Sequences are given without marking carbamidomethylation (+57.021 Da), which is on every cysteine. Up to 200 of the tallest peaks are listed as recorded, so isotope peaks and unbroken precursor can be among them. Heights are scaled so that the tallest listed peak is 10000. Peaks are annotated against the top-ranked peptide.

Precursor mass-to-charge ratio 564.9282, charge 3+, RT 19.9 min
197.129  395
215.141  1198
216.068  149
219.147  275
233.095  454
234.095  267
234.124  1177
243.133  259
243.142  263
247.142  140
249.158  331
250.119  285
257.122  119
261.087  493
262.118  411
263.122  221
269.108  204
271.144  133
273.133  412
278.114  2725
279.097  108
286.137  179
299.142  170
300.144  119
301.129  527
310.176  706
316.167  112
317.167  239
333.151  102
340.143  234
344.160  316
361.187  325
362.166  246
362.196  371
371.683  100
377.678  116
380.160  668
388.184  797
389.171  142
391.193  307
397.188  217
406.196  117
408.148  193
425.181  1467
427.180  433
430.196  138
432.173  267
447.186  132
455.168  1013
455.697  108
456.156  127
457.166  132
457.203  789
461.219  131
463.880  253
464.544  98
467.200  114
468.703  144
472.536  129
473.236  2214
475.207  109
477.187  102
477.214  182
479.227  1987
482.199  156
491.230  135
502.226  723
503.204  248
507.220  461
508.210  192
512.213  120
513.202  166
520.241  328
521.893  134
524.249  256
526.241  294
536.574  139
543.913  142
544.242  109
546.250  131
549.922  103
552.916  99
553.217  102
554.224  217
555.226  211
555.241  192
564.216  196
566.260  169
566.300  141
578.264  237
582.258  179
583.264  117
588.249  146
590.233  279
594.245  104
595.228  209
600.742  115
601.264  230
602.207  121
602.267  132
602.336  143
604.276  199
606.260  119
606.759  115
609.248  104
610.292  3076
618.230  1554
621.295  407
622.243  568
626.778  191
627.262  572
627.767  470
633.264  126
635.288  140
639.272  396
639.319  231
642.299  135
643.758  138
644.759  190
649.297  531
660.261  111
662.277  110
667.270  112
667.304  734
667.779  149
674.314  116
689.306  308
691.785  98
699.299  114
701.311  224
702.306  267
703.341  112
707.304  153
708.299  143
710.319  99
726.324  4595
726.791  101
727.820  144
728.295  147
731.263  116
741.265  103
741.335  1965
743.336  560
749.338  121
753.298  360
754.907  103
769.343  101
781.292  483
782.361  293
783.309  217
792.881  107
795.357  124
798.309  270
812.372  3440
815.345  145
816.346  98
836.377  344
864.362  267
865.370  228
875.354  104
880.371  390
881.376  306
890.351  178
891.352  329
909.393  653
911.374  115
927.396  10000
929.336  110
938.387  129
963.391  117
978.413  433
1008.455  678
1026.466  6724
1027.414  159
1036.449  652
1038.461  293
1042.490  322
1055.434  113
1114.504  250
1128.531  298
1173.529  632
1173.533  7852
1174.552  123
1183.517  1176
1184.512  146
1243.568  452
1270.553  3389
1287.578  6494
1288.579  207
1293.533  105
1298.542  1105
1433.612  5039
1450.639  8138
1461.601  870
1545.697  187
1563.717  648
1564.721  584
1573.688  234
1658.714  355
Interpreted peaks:
a2+: 215.14
int. FV-CO: 219.15
int. NF-CO: 234.12
b2+: 243.13
int. FV: 247.14
int. YN-CO: 250.12
int. NF: 262.12
int. MH: 269.11
int. HY-CO: 273.13
int. YN: 278.11
int. VDA: 286.14
int. HY: 301.13
y2+: 310.18
int. AMH: 340.14
int. NFV: 361.19
b3-H2O+: 388.18
int. IYN: 391.19
b3+: 406.20
int. YNF: 425.18
int. DAMH: 455.17
y3+: 473.24
b4-H2O+: 502.23
int. AMHY: 503.20
b4+: 520.24
int. YNFV: 524.25
y9-H2O++: 578.26
int. MHYY: 595.23
y4+: 610.29
y10-H2O++: 635.29
b5-H2O+: 649.30
b5+: 667.30
y5+: 741.34
b6-NH3+: 749.34
y12++: 782.36
y6+: 812.37
y7-H2O+: 909.39
y7+: 927.40
y8-H2O+: 1008.46
y8+: 1026.47
y9+: 1173.53
y10-NH3+: 1270.55
y10+: 1287.58
y10+ isotope: 1288.58
y11-NH3+: 1433.61
y11+: 1450.64
y12-H2O+: 1545.70
y12+: 1563.72
y12+ isotope: 1564.72
Proposed peptide: EIYNFVDAMHYYK - uncertain or ELYNFVDAMHYYK - outside chance
Leucine and isoleucine cannot be told apart here.

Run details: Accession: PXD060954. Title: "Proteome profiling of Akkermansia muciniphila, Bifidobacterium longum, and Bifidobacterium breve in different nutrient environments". The sample originates from Akkermansia muciniphila ATCC BAA-835. The sample: strain: ATCC BAA-835; treatment: monoculture; medium: BHI base medium; material: cell pellet; time: 24 h. Protease for the digest: trypsin. Data acquired on timsTOF Pro.